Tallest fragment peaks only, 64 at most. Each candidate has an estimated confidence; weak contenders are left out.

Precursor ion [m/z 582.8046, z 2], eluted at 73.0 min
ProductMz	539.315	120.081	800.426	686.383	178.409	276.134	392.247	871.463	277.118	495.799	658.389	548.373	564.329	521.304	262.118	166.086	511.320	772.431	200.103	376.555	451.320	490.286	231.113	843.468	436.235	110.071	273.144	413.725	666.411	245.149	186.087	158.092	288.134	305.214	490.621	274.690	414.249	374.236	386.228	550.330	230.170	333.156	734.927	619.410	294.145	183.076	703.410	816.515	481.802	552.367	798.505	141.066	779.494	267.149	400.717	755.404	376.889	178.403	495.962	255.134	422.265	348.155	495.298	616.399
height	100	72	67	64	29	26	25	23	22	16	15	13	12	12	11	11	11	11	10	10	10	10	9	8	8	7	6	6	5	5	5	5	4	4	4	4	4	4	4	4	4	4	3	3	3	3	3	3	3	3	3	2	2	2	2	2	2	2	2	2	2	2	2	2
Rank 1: (+304.21)-SFFNAQF
Reliability: 99%
Backbone bonds with an ion: 6 of 6
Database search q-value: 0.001
From protein: 5'-nucleotidase domain-containing protein 3 (NT5DC3, Q86UY8)
Termini: one end was not made by the enzyme
Order not fixed by the main ion series: none
Labelled peaks: 166.086 [y1], 294.145 [y2], 392.247 [b1], 539.315 [b2], 686.383 [b3], 800.426 [b4], 871.463 [b5], 276.134 [y2-H2O], 277.118 [y2-NH3], 348.155 [y3-NH3], 521.304 [b2-H2O], 511.320 [a2], 658.389 [a3], 772.431 [a4], 843.468 [a5], 158.092 [int(NA-CO)], 186.087 [int(NA)], 200.103 [int(AQ)], 262.118 [int(FN)], 333.156 [int(FNA)], 120.081 [Imm-F], 305.214 [whole tag]

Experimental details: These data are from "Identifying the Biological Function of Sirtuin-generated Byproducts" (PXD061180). Sample species: Homo sapiens. The study asks whether O-acetyl-ADP-ribose, a byproduct of sirtuin deacetylation, and related metabolites bind proteins. HCT116 cell lysates were treated with water or each metabolite, heated over a temperature gradient, and the soluble proteome was quantified in one TMTpro multiplex using a proteome integral solubility (PISA) assay. The runs are basic reversed-phase fractions of that single multiplex. Sample details: strain: HCT116; material: cell lysate; extract: soluble fraction after 48-58 °C heat gradient; multiplexed treatments: water control, O-acetyl-ADP-ribose, ADP-ribose, nicotinamide, NAD, AMP (1 mM each). Digestion of the proteins employed trypsin. Instrument: Orbitrap Fusion Lumos (fragmentation by HCD).